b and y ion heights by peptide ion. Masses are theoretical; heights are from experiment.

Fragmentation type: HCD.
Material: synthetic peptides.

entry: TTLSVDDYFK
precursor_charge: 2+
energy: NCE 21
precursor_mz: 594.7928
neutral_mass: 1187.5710
ions:
  - {peak_mz: 986.483, ab: 100, ion: "y8+"}
  - {peak_mz: 873.399, ab: 88, ion: "y7+"}
  - {peak_mz: 203.103, ab: 86, ion: "b2+"}
  - {peak_mz: 493.745, ab: 34, ion: "y8++"}
  - {peak_mz: 786.367, ab: 26, ion: "y6+"}
  - {peak_mz: 687.298, ab: 23, ion: "y5+"}
  - {peak_mz: 403.219, ab: 10, ion: "b4+"}
  - {peak_mz: 544.269, ab: 8, ion: "y9++"}
  - {peak_mz: 316.187, ab: 8, ion: "b3+"}
  - {peak_mz: 572.271, ab: 5, ion: "y4+"}
  - {peak_mz: 147.113, ab: 4, ion: "y1+"}
  - {peak_mz: 294.181, ab: 4, ion: "y2+"}
  - {peak_mz: 457.245, ab: 4, ion: "y3+"}
  - {peak_mz: 1087.531, ab: 3, ion: "y9+"}
  - {peak_mz: 502.287, ab: 2, ion: "b5+"}
  - {peak_mz: 617.314, ab: 1, ion: "b6+"}
  - {peak_mz: 732.341, ab: 1, ion: "b7+"}
  - {peak_mz: 1042.473, ab: 1, ion: "b9+"}
  - {peak_mz: 393.687, ab: 1, ion: "y6++"}
  - {peak_mz: 895.404, ab: 1, ion: "b8+"}
  - {peak_mz: 437.203, ab: 1, ion: "y7++"}

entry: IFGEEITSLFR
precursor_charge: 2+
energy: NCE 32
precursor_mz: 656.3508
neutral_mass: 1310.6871
ions:
  - {peak_mz: 1051.542, ab: 100, ion: "y9+"}
  - {peak_mz: 623.351, ab: 35, ion: "y5+"}
  - {peak_mz: 865.478, ab: 28, ion: "y7+"}
  - {peak_mz: 736.435, ab: 24, ion: "y6+"}
  - {peak_mz: 261.160, ab: 22, ion: "b2+"}
  - {peak_mz: 1198.610, ab: 21, ion: "y10+"}
  - {peak_mz: 522.303, ab: 12, ion: "y4+"}
  - {peak_mz: 994.520, ab: 10, ion: "y8+"}
  - {peak_mz: 318.181, ab: 9, ion: "b3+"}
  - {peak_mz: 175.119, ab: 6, ion: "y1+"}
  - {peak_mz: 322.187, ab: 5, ion: "y2+"}
  - {peak_mz: 576.266, ab: 4, ion: "b5+"}
  - {peak_mz: 435.271, ab: 3, ion: "y3+"}
  - {peak_mz: 599.809, ab: 3, ion: "y10++"}
  - {peak_mz: 447.224, ab: 3, ion: "b4+"}
  - {peak_mz: 526.275, ab: 1, ion: "y9++"}
  - {peak_mz: 689.350, ab: 1, ion: "b6+"}
  - {peak_mz: 312.179, ab: 1, ion: "y5++"}
  - {peak_mz: 877.430, ab: 1, ion: "b8+"}
  - {peak_mz: 497.764, ab: 1, ion: "y8++"}
  - {peak_mz: 368.721, ab: 1, ion: "y6++"}
  - {peak_mz: 790.398, ab: 1, ion: "b7+"}

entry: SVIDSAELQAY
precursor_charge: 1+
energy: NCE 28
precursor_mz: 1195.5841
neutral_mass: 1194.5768
ions:
  - {peak_mz: 702.330, ab: 100, ion: "b7+"}
  - {peak_mz: 1014.510, ab: 55, ion: "b10+"}
  - {peak_mz: 815.415, ab: 50, ion: "b8+"}
  - {peak_mz: 573.288, ab: 35, ion: "b6+"}
  - {peak_mz: 943.473, ab: 28, ion: "b9+"}
  - {peak_mz: 502.251, ab: 26, ion: "b5+"}
  - {peak_mz: 415.219, ab: 21, ion: "b4+"}
  - {peak_mz: 187.108, ab: 15, ion: "b2+"}
  - {peak_mz: 381.177, ab: 15, ion: "y3+"}
  - {peak_mz: 300.192, ab: 10, ion: "b3+"}
  - {peak_mz: 494.261, ab: 7, ion: "y4+"}
  - {peak_mz: 182.081, ab: 4, ion: "y1+"}

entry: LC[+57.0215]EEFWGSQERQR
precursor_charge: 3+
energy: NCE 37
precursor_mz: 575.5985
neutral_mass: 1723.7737
ions:
  - {peak_mz: 726.337, ab: 100, ion: "y11++"}
  - {peak_mz: 806.352, ab: 68, ion: "y12++"}
  - {peak_mz: 661.815, ab: 60, ion: "y10++"}
  - {peak_mz: 597.294, ab: 55, ion: "y9++"}
  - {peak_mz: 523.760, ab: 40, ion: "y8++"}
  - {peak_mz: 175.119, ab: 27, ion: "y1+"}
  - {peak_mz: 430.720, ab: 25, ion: "y7++"}
  - {peak_mz: 274.122, ab: 18, ion: "b2+"}
  - {peak_mz: 303.178, ab: 10, ion: "y2+"}
  - {peak_mz: 459.279, ab: 9, ion: "y3+"}
  - {peak_mz: 860.433, ab: 9, ion: "y7+"}
  - {peak_mz: 1046.513, ab: 3, ion: "y8+"}
  - {peak_mz: 402.210, ab: 3, ion: "y6++"}
  - {peak_mz: 403.165, ab: 3, ion: "b3+"}
  - {peak_mz: 230.143, ab: 3, ion: "y3++"}
  - {peak_mz: 803.412, ab: 2, ion: "y6+"}
  - {peak_mz: 358.694, ab: 2, ion: "y5++"}

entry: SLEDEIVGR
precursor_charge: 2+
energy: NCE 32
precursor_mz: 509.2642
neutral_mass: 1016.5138
ions:
  - {peak_mz: 817.405, ab: 100, ion: "y7+"}
  - {peak_mz: 688.362, ab: 53, ion: "y6+"}
  - {peak_mz: 201.123, ab: 32, ion: "b2+"}
  - {peak_mz: 573.336, ab: 28, ion: "y5+"}
  - {peak_mz: 331.209, ab: 21, ion: "y3+"}
  - {peak_mz: 444.293, ab: 20, ion: "y4+"}
  - {peak_mz: 232.140, ab: 17, ion: "y2+"}
  - {peak_mz: 175.119, ab: 4, ion: "y1+"}
  - {peak_mz: 330.166, ab: 3, ion: "b3+"}
  - {peak_mz: 445.193, ab: 2, ion: "b4+"}
  - {peak_mz: 574.235, ab: 2, ion: "b5+"}
  - {peak_mz: 930.489, ab: 1, ion: "y8+"}
  - {peak_mz: 465.748, ab: 1, ion: "y8++"}
  - {peak_mz: 687.320, ab: 1, ion: "b6+"}
  - {peak_mz: 222.650, ab: 1, ion: "y4++"}